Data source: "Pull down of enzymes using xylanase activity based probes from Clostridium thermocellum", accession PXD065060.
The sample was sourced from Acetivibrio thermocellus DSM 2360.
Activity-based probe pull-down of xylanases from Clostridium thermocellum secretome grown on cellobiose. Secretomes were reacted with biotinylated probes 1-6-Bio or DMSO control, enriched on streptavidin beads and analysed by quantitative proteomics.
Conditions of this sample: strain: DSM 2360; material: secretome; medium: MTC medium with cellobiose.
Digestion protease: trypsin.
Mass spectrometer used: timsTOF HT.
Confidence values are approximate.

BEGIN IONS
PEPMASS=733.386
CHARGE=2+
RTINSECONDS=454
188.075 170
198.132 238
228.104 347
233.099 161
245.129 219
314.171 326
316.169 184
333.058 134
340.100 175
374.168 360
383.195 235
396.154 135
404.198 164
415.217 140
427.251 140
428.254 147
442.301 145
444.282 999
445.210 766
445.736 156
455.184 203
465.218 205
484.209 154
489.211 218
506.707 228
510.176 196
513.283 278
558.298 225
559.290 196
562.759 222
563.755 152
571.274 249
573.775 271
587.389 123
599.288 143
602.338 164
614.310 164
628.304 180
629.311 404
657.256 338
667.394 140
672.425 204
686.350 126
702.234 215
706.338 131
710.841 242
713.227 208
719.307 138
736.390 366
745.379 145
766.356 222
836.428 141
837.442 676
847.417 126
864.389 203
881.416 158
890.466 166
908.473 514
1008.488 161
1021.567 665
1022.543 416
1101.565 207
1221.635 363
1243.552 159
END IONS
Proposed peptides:
1. LMEALATEYPTVK | 0.99
Mods: none
Formula: C66H108N14O21S
Monoisotopic mass: 1464.7534 Da
Intensity explained: 39%
Bond coverage: 7 of 12
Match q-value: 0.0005
Protein match: Beta-xylanase (Cthe_1838, A3DGI0)
Protein's organism: Acetivibrio thermocellus
Precursor neutral mass: 1464.757 Da
Stretches of unproven order: L1-M2, E8-Y9, P10-K13
Labelled peaks:
- 245.13: b2
- 314.17: int. EAL
- 374.17: b3
- 415.22: int. LATE
- 427.25: y4-NH3
- 444.28: y4
- 445.21: b4
- 445.74: y8-H2O^2
- 558.30: b5
- 736.39: y6
- 837.44: y7
- 890.47: y8-H2O
- 908.47: y8
- 1021.57: y9
- 1221.64: y11